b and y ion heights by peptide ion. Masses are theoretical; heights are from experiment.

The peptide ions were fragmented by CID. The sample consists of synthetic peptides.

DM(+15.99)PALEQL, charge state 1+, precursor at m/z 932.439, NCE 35
431.159	90	b4
502.287	30	y4
544.244	210	b5
670.377	999	y6
673.286	440	b6
801.345	430	b7
817.412	20	y7

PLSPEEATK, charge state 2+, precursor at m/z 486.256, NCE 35
147.113	20	y1
211.144	310	b2
248.160	10	y2
298.176	210	b3
319.198	40	y3
337.671	20	y6 2+
381.187	40	y7 2+
437.729	10	y8 2+
448.240	40	y4
524.271	20	b5
577.283	10	y5
653.314	20	b6
674.336	390	y6
761.368	999	y7
825.399	40	b8
874.452	80	y8

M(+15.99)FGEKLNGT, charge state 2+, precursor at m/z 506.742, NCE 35
177.087	55	y2
266.658	527	y5 2+
291.130	55	y3
295.111	389	b2
305.139	55	b5 2+
352.133	83	b3
361.681	28	b6 2+
404.214	55	y4
418.702	166	b7 2+
433.224	278	y8 2+
447.213	444	b8 2+
481.175	250	b4
532.309	166	y5
609.270	111	b5
661.352	139	y6
718.373	999	y7
722.354	222	b6
836.397	250	b7
865.441	83	y8
893.419	166	b8

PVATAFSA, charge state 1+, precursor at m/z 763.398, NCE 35
268.166	100	b3
324.155	50	y3
369.213	130	b4
395.193	20	y4
440.250	340	b5
496.240	100	y5
567.277	110	y6
587.319	999	b6
666.346	20	y7
674.351	400	b7

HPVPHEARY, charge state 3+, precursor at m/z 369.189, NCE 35
169.595	140	y2 2+
182.081	20	y1
235.119	80	b2
284.653	330	b5 2+
334.187	40	b3
338.182	80	y2
349.174	180	b6 2+
386.690	999	y6 2+
409.219	200	y3
431.240	170	b4
436.225	50	y7 2+
462.744	70	b8 2+
484.751	949	y8 2+
538.262	450	y4
568.299	20	b5
675.321	30	y5
772.374	310	y6

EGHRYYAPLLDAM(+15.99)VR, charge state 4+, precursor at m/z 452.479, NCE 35
175.119	60	y1
187.071	20	b2
211.115	10	y3 2+
246.634	80	y4 2+
274.187	110	y2
304.147	280	y5 2+
325.487	20	b8 3+
360.689	150	y6 2+
363.182	20	b9 3+
400.877	200	b10 3+
421.223	160	y3
439.201	220	b7 2+
462.898	40	b12 3+
480.231	20	b4
487.728	100	b8 2+
492.260	190	y4
511.910	100	b13 3+
540.949	20	y13 3+
544.270	969	b9 2+
544.933	999	b14 3+
600.812	450	b10 2+
607.287	509	y5
658.325	260	b11 2+
693.844	60	b12 2+
720.371	30	y6
767.361	20	b13 2+

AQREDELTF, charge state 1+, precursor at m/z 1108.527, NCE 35
356.204	60	b3
380.218	10	y3
485.247	90	b4
600.274	999	b5
729.316	400	b6
842.400	120	b7
909.431	90	y7
943.448	160	b8

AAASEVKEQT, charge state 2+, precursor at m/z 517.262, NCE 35
214.119	60	b3
248.124	50	y2
301.151	80	b4
367.190	30	y6 2+
377.167	30	y3
393.703	90	b8 2+
410.706	70	y7 2+
430.193	200	b5
446.225	260	y8 2+
457.733	999	b9 2+
481.743	240	y9 2+
505.262	899	y4
529.262	100	b6
604.330	310	y5
657.357	80	b7
733.373	180	y6
786.399	150	b8
820.405	240	y7
891.442	80	y8
914.458	170	b9

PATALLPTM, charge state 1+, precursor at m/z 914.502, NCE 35
270.145	20	b3
341.182	70	b4
348.159	50	y3
454.266	290	b5
461.243	70	y4
567.350	999	b6
664.403	30	b7
765.451	60	b8

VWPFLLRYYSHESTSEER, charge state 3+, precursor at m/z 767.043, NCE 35
286.155	40	b2
304.162	40	y2
487.712	20	y8 2+
531.228	20	y9 2+
621.284	20	y5
694.292	20	y11 2+
708.316	50	y6
731.885	20	b11 2+
756.444	10	b6
796.406	61	b12 2+
828.884	10	y13 2+
837.358	40	y7
839.922	10	b13 2+
885.426	30	y14 2+
958.961	20	y15 2+
998.484	121	b16 2+
1007.487	999	y16 2+
1061.449	10	y9
1063.005	20	b17 2+

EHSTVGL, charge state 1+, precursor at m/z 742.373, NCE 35
267.109	151	b2
288.192	20	y3
354.141	71	b3
389.239	10	y4
455.188	81	b4
476.271	121	y5
554.257	999	b5
611.278	232	b6
613.330	111	y6

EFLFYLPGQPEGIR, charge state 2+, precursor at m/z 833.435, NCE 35
277.118	10	b2
345.224	20	y3
390.202	20	b3
537.271	30	b4
571.320	190	y5
695.380	20	y12 2+
699.378	20	y6
700.334	100	b5
756.400	30	y7
768.914	40	y13 2+
813.418	300	b6
853.453	999	y8
966.537	250	y9
967.492	100	b8
1095.551	100	b9
1129.600	130	y10
1276.668	50	y11

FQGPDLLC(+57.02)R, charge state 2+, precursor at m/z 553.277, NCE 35
276.134	280	b2
333.156	50	b3
335.150	50	y2
415.713	40	y7 2+
448.234	70	y3
479.742	50	y8 2+
545.235	260	b5
561.318	50	y4
658.320	20	b6
676.345	30	y5
771.404	30	b7
773.397	120	y6
830.419	999	y7
931.434	20	b8
958.477	20	y8